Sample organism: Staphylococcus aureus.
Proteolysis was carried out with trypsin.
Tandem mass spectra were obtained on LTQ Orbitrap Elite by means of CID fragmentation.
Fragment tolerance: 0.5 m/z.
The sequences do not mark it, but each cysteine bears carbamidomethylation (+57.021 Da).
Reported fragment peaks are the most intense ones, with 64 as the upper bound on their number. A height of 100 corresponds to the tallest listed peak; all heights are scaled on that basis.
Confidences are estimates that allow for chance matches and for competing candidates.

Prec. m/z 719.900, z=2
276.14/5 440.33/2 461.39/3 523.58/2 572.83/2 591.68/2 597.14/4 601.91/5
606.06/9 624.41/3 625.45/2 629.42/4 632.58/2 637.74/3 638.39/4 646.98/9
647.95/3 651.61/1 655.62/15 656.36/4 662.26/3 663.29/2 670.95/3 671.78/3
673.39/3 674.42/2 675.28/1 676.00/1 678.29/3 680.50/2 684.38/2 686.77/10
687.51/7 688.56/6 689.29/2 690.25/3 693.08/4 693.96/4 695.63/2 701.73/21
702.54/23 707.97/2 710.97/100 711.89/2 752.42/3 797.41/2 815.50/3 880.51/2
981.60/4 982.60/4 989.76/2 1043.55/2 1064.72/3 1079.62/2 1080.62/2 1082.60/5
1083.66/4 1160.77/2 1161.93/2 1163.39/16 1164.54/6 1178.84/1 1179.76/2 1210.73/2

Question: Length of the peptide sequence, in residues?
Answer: Length: 12 residues.

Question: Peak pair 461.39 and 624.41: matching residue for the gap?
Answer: Gap 163.02: tyrosine (Y), residue mass 163.06.

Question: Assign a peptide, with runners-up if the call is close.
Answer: {"EVKTTQKYTVNK": 0.99}

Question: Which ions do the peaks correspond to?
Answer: b4-H2O 440.33, y4 461.39, y10++ 606.06, y5 624.41, y11++ 655.62, b6 687.51, precursor-H2O++ 710.97, y6 752.42, b7 815.50, y8 981.60, y9-H2O 1064.72, y9 1082.60, y9 isotope 1083.66, y10 1210.73

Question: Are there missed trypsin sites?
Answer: Missed cleavages: 2; C-terminal to K3 and K7.

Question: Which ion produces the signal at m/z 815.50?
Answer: The ion observed at m/z 815.50 is b7. It represents the first 7 residues (EVKTTQK), charge 1+.

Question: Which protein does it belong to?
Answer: Bifunctional autolysin (atl, P0C5Z8), residues 861 to 872 (not unique: other genes encoding it, 15).